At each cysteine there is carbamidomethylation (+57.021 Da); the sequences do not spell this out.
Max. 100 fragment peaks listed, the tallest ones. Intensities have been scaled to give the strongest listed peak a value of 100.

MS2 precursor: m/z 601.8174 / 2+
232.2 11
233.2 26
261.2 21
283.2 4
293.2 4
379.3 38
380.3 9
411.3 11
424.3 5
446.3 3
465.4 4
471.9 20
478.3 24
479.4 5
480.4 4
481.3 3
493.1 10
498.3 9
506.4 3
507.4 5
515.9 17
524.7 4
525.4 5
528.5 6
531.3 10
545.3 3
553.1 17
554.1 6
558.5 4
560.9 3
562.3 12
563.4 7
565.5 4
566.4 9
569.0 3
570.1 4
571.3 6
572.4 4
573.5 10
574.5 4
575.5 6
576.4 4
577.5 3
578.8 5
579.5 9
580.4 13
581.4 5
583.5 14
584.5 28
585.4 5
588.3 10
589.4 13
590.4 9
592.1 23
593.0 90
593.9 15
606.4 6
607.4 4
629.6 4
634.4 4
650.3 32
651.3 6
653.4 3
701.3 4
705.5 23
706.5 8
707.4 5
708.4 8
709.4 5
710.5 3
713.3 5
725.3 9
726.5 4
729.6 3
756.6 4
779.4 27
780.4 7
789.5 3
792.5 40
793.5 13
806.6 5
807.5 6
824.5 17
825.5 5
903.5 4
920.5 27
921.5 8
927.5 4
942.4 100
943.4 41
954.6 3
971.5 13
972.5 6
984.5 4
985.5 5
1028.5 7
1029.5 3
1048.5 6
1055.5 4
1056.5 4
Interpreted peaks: y_2 +GR (232.2), y_3 +F (379.3), y_4 +V (478.3), y_5 +Q (606.4), y_6 +V (705.5), y_7 +S (792.5), y_8 +Q (920.5), y_9 +Q (1048.5), y_10++ +P (573.5), b_3 +GPQ (283.2), b_4 +Q (411.3), b_5 +S (498.3), b_7 +VQ (725.3), b_8 +V (824.5), b_9 +F (971.5), b_10 +G (1028.5), y_5-H2O (588.3), y_8-NH3 (903.5), b_6-NH3 (580.4), b_7-NH3 (708.4), b_8-NH3 (807.5), b_9-NH3 (954.6), precursor-H2O++ (593.0), y_3 13C (380.3), y_4 13C (479.4), b_6-NH3 13C (581.4), y_6 13C (706.5), b_7 13C (726.5), y_7 13C (793.5), b_8 13C (825.5), y_8 13C (921.5), b_9 13C (972.5), b_10 13C (1029.5)
ID: GPQQSVQVFGR (confidence 99%)
Formula: C52H83N17O16
Calculated monoisotopic mass: 1201.6204 Da
Precursor error: -0.1 ppm
Share of listed intensity explained: 41%
Backbone bonds with an ion: 10 of 10
Neutral mass: 1201.620 Da
Stretches of unproven order: none

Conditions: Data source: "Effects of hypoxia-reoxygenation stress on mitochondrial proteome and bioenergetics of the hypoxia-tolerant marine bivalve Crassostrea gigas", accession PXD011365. The analysed material came from Magallana gigas. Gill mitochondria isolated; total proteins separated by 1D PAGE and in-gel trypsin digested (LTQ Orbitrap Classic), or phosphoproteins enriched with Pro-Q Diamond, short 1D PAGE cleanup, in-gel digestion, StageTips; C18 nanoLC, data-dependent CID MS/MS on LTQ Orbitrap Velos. Proteolytic enzyme: trypsin. Ion dissociation was performed by CID. Low-resolution MS/MS; allow 0.5 m/z on fragment masses.